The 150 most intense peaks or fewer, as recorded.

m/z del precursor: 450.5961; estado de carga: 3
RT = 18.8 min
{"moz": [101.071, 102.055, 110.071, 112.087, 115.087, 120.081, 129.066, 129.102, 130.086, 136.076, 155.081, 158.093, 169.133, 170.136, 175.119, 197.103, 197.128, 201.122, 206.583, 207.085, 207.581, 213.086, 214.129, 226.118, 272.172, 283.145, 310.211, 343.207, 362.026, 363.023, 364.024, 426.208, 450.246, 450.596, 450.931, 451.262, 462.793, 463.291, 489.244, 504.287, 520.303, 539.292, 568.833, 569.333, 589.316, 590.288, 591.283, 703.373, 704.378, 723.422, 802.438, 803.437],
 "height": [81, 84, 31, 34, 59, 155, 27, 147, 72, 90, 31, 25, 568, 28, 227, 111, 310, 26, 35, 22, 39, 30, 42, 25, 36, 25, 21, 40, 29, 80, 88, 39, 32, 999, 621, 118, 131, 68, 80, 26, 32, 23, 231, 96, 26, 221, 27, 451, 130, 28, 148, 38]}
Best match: GRPDLAGAIRPAR (high)
PTMs: none; Chemical formula: C57H100N22O16; Precursor mass error: -1.7 ppm; Backbone bonds with an ion: 6 of 12; Source protein: Protein NO VEIN C-terminal domain-containing protein (CCNA_01081, A0A0H3C6F8); Position in protein: 174-186; Organism: Caulobacter vibrioides
Peak annotations: 175.119 [y1 +R], 343.207 [y3 +PA], 462.793 [y9^2], 520.303 [y10^2 +D], 568.833 [y11^2 +P], 214.129 [b2 +GR], 426.208 [b4 +PD], 539.292 [b5 +L], 504.287 [b10^2], 158.093 [y1-NH3], 723.422 [y7-NH3], 197.103 [b2-NH3], 450.596 [precursor^3], 112.087 [R-NH3 immonium], 450.931 [precursor^3 13C], 451.262 [precursor^3 13C2], 463.291 [y9^2 13C], 569.333 [y11^2 13C]

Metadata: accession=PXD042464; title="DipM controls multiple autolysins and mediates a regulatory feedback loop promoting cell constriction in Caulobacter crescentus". The sample was sourced from Caulobacter vibrioides. Formaldehyde-crosslinked cells grown in M2G with xylose were lysed (French press, Triton X-100), anti-FLAG magnetic bead pull-down, on-bead trypsin digestion, C18 cleanup, LC-MS/MS on Q Exactive Plus. Experimental condition: strain: NA1000 derivative; material: cells; extract: anti-FLAG co-immunoprecipitation after formaldehyde crosslinking. Proteolysis: trypsin. For these measurements the instrument was Q Exactive Plus and fragmentation was done by HCD.